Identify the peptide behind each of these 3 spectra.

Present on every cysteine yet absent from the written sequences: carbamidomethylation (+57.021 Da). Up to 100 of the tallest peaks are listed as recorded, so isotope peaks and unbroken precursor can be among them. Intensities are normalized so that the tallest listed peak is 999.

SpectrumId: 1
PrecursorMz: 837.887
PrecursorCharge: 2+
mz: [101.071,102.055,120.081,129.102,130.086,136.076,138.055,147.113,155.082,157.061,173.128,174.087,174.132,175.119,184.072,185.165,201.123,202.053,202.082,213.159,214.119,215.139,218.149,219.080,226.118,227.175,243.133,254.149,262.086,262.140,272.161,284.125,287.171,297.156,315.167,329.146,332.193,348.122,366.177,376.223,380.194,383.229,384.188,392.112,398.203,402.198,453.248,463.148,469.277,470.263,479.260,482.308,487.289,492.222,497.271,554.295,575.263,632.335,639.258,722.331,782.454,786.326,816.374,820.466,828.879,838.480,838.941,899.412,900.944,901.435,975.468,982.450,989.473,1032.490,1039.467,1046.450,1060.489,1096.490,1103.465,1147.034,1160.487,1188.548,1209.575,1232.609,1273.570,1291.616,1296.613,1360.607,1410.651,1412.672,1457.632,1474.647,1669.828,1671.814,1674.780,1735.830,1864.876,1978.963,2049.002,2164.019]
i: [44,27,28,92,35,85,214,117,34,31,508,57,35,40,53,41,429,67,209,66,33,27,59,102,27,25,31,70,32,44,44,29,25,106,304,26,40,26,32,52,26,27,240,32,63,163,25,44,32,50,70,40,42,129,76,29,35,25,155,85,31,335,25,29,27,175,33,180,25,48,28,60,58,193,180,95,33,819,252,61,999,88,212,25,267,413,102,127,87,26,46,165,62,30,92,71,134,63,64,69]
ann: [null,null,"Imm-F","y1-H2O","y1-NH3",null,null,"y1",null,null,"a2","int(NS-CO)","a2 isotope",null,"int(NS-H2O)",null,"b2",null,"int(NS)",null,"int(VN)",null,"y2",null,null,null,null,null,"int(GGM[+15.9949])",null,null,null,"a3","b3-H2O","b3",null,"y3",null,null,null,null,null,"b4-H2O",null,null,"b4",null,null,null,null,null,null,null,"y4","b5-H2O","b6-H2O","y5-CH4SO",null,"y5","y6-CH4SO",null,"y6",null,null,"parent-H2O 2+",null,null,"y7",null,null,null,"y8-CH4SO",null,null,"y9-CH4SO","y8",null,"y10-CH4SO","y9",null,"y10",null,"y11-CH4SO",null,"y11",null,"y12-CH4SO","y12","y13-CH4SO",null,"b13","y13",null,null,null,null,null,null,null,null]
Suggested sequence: TVNSLGGM[+15.9949]IFM[+15.9949]CNAK
Probability correct: 0.99
Alternative assignments: none
Cleavages seen: 13 of 14
Protein: Uncharacterized protein LOC104215169 (LOC104215169, A0A1U7VMX9)
Residues: 258-272
Measured neutral mass: 1673.759 Da
Order taken from the database: T1-V2

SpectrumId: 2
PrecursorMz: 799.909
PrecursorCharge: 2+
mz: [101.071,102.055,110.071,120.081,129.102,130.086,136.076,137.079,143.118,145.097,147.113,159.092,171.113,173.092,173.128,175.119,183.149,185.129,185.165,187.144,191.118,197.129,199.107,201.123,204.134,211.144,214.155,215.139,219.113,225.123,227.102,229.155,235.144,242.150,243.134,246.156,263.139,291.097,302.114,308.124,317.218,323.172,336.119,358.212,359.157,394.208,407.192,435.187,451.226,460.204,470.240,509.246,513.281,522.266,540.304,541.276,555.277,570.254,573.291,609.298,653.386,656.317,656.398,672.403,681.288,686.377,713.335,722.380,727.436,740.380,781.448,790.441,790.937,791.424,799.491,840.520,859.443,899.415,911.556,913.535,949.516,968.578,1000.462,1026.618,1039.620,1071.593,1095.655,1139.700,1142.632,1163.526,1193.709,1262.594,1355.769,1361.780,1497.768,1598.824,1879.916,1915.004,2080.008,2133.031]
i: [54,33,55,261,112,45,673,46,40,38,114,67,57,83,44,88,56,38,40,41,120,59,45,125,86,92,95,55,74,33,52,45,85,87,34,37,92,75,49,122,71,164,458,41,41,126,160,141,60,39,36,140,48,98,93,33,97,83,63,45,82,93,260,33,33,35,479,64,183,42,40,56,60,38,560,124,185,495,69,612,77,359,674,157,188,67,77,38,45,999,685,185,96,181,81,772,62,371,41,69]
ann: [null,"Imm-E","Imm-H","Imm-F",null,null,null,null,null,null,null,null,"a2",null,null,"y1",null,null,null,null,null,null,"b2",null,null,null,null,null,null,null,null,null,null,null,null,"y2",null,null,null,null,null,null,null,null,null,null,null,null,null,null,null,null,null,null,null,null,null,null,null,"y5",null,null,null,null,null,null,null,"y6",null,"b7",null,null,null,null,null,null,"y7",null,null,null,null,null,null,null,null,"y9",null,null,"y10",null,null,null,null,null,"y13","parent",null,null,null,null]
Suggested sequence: TPEEALVHIFSEAR
Probability correct: 0.90
Alternative assignments: none
Cleavages seen: 9 of 13
Measured neutral mass: 1597.803 Da
Order taken from the database: L6-V7, F10-E12

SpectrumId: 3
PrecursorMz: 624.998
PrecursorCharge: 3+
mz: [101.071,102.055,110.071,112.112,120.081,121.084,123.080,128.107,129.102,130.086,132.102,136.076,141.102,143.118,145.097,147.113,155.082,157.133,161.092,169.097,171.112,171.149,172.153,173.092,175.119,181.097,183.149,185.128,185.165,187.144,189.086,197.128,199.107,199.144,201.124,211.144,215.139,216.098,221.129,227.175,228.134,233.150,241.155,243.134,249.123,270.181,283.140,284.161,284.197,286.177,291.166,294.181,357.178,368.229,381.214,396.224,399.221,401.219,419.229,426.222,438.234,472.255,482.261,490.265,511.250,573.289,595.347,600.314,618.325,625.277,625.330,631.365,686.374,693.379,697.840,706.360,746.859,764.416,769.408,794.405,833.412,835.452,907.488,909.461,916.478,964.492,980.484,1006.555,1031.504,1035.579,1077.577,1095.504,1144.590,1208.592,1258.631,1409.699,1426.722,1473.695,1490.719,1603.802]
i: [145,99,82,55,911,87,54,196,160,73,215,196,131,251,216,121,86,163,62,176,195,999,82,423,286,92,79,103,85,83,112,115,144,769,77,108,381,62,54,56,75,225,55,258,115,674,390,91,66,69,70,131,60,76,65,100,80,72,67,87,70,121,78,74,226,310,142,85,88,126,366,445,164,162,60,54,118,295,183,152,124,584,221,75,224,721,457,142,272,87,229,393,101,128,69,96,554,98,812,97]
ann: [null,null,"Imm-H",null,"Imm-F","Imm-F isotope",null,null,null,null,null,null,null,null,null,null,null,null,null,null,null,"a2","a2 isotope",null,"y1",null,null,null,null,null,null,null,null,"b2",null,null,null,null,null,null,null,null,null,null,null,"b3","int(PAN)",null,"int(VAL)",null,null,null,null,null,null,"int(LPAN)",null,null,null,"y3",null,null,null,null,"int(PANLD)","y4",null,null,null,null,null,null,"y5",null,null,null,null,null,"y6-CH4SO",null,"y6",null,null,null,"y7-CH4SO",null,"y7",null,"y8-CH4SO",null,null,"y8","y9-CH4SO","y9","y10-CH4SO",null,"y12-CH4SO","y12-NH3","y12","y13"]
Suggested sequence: VVALPANLDFM[+15.9949]IFNHR
Probability correct: 0.99
Alternative assignments: none
Cleavages seen: 11 of 15
Measured neutral mass: 1871.972 Da
Order taken from the database: P5-N7, N14-H15

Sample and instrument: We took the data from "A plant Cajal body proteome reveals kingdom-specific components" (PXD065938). Sample: Nicotiana benthamiana. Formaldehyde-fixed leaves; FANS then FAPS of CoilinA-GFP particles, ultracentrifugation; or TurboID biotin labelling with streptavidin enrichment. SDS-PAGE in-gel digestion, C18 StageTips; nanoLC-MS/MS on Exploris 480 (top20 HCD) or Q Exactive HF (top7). Digest: trypsin. Peaks come from MaxQuant's processed lists, in which most multiply charged fragments are given as 1+.